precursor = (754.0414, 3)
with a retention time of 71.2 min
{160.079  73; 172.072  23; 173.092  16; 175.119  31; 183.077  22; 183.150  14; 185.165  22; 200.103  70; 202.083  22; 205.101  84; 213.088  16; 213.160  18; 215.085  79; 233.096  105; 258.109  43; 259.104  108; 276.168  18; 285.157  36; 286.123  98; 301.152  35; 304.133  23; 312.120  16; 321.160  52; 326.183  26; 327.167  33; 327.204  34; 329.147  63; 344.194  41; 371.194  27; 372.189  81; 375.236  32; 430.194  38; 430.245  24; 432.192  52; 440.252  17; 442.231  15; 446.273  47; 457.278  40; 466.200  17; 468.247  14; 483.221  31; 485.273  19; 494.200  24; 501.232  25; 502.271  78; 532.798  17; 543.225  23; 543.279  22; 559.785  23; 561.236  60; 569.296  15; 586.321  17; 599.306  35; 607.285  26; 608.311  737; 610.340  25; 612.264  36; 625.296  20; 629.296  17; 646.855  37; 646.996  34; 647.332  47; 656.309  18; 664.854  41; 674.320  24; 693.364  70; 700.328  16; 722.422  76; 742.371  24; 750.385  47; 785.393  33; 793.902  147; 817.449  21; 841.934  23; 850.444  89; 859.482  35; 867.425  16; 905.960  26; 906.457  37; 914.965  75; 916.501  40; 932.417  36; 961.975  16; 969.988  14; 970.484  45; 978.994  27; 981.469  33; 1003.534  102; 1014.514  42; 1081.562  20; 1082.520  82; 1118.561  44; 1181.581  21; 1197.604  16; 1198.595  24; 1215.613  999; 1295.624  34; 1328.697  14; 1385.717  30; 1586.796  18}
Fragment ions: 175.119 (y1); 375.236 (y3); 446.273 (y4); 722.422 (y6); 859.482 (y7); 430.245 (y7(2+)); 916.501 (y8); 1003.534 (y9); 502.271 (y9(2+)); 1118.561 (y10); 559.785 (y10(2+)); 1215.613 (y11); 608.311 (y11(2+)); 1328.697 (y12); 664.854 (y12(2+)); 1385.717 (y13); 693.364 (y13(2+)); 750.385 (y14(2+)); 1586.796 (y15); 793.902 (y15(2+)); 850.444 (y16(2+)); 914.965 (y17(2+)); 978.994 (y18(2+)); 1014.514 (y19(2+)); 233.096 (b2); 304.133 (b3); 432.192 (b4); 561.236 (b5); 674.320 (b6); 932.417 (b9); 1197.604 (y11-H2O); 1198.595 (y11-NH3); 599.306 (y11-H2O(2+)); 785.393 (y15-NH3(2+)); 841.934 (y16-NH3(2+)); 905.960 (y17-H2O(2+)); 906.457 (y17-NH3(2+)); 969.988 (y18-H2O(2+)); 970.484 (y18-NH3(2+)); 215.085 (b2-H2O); 286.123 (b3-H2O); 543.225 (b5-H2O); 656.309 (b6-H2O); 205.101 (a2); 172.072 (internal NG); 173.092 (internal TA); 200.103 (internal AQ); 202.083 (internal SN); 213.088 (internal PD); 258.109 (internal QE); 259.104 (internal SNG); 285.157 (internal NGI); 301.152 (internal TAQ); 329.147 (internal AQE); 371.194 (internal QEL); 372.189 (internal LSNG); 430.194 (internal TAQE); 442.231 (internal AQEL); 494.200 (internal PDSGH); 607.285 (internal PDSGHL)
Likeliest peptide: MTAQELSNGIPDSGHLYASLR, 99%
Formula: C96H154N28O33S; Monoisotopic mass: 2259.0954 Da; Precursor error: +3.1 ppm; Bonds covered: 17 of 20; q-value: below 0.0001; Measured neutral mass: 2259.102 Da
Looks chimeric with: VLNVTNLEFSDTR, charge 2, m/z 754.39; its peaks: 213.160 (b2); 276.168 (y2); 327.204 (b3); 625.296 (y5); 867.425 (y7); 981.469 (y8); 1082.520 (y9); 1181.581 (y10); 1295.624 (y11)

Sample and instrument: The sample was sourced from Cricetulus griseus. Conditions of this sample: strain: CHO-K1GS (non-antibody producing); material: cell pellet; medium: CD FortiCHO with 4 mM L-glutamine; treatment: cycloheximide before harvest; dose: 100 µg/ml for 5 min; time: 96 h (exponential phase). The protease here was trypsin. Instrument: Orbitrap Eclipse; fragmentation: HCD.